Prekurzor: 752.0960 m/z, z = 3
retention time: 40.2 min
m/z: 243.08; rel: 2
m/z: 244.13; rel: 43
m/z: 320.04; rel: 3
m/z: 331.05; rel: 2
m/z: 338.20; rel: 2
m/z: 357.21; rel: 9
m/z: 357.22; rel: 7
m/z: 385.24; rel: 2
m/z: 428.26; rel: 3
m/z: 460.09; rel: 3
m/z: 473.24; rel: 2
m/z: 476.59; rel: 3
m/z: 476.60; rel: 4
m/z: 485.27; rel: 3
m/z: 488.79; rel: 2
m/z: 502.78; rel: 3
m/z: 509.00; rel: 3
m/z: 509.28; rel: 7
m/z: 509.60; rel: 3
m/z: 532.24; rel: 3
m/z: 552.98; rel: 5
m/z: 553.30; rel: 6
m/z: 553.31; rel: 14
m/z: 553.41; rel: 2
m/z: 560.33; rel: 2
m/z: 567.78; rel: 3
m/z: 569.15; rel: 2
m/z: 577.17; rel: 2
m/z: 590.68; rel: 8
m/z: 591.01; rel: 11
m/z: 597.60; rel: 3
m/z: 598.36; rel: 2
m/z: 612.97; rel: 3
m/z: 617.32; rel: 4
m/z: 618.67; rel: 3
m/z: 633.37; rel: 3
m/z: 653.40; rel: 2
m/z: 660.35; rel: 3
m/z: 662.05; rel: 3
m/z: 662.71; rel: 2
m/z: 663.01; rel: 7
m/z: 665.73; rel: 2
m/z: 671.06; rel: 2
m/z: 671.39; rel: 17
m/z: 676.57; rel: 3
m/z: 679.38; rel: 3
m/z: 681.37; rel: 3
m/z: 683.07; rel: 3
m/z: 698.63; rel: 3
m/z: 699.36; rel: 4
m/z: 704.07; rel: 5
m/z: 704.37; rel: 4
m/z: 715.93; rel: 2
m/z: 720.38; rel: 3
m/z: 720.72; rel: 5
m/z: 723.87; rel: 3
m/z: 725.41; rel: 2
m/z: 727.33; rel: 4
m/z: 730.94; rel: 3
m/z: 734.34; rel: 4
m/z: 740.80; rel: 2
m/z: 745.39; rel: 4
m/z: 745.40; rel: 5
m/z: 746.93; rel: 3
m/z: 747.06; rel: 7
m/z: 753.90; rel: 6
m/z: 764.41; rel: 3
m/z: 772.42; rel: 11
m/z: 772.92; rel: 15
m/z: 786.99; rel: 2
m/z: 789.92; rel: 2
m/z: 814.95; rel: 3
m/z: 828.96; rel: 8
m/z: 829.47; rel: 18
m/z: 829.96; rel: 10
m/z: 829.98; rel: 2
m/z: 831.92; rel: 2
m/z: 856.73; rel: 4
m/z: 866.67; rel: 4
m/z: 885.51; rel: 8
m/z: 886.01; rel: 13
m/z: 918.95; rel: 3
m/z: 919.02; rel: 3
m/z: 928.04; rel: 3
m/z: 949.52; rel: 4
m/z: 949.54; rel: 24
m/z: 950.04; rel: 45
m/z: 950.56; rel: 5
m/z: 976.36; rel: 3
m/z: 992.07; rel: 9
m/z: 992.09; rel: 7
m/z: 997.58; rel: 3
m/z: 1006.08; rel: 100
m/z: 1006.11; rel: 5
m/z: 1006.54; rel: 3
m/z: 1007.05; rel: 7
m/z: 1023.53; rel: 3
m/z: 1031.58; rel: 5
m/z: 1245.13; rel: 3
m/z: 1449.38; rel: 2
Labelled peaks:
ion	m/z
y(2)	244.13
y(3)	357.21
y(4)	485.27
b(8)(2+)	502.78
y(5)	598.36
y(18)(3+)	671.06
b(12)(2+)	679.38
b(14)(2+)	772.42
b(14)(2+)+i	772.92
b(15)(2+)	828.96
b(16)(2+)	885.51
b(16)(2+)+i	886.01
b(17)(2+)	949.54
b(17)(2+)+i	950.04
b(18)-NH3(2+)	997.58
b(18)(2+)	1006.08
Candidates: {"RSRNITYLPAGQSVLLQLPQ": "90%"}
Modified residues: none | Formula: C100H168N30O29 | Calculated mass: 2253.2593 Da | Explained intensity: 45% | Bonds covered: 8 of 19 | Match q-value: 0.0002

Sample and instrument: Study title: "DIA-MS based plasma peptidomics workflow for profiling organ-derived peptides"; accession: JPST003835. The specimen is from Mus musculus. Sample details: material: liver; extract: endogenous peptide extract. The samples were not digested with a protease. MS instrument: timsTOF HT.